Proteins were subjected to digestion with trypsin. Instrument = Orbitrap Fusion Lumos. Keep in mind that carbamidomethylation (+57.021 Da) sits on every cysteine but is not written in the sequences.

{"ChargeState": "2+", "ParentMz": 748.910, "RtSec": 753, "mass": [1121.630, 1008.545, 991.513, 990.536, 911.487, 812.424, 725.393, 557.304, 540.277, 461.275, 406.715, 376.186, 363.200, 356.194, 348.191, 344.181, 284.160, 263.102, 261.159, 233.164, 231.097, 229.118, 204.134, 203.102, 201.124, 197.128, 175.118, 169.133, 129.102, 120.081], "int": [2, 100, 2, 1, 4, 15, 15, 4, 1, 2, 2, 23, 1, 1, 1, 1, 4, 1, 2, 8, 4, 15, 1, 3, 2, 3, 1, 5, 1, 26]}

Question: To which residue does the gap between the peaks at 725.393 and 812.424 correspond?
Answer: Taking the difference yields 87.031, in agreement with serine (S), residue mass 87.032.

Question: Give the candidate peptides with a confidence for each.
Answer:
- IDFIPVSPAPSPTR: very high, 99%

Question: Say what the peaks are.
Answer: [(175.118, "y1"), (557.304, "y5"), (725.393, "y7"), (363.200, "y7^2"), (812.424, "y8"), (406.715, "y8^2"), (911.487, "y9"), (1008.545, "y10"), (1121.630, "y11"), (229.118, "b2"), (376.186, "b3"), (356.194, "y3-NH3"), (540.277, "y5-NH3"), (990.536, "y10-H2O"), (991.513, "y10-NH3"), (201.124, "a2"), (348.191, "a3"), (169.133, "int. PV-CO"), (197.128, "int. PV"), (233.164, "int. FI-CO"), (261.159, "int. FI"), (263.102, "int. DF"), (284.160, "int. PVS"), (120.081, "Imm-F")]

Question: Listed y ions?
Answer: y1, y5, y7, y8, y9, y10 and y11.

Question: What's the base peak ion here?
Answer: m/z 1008.545 is labelled y10, which refers to the last 10 residues (PVSPAPSPTR), charge 1+.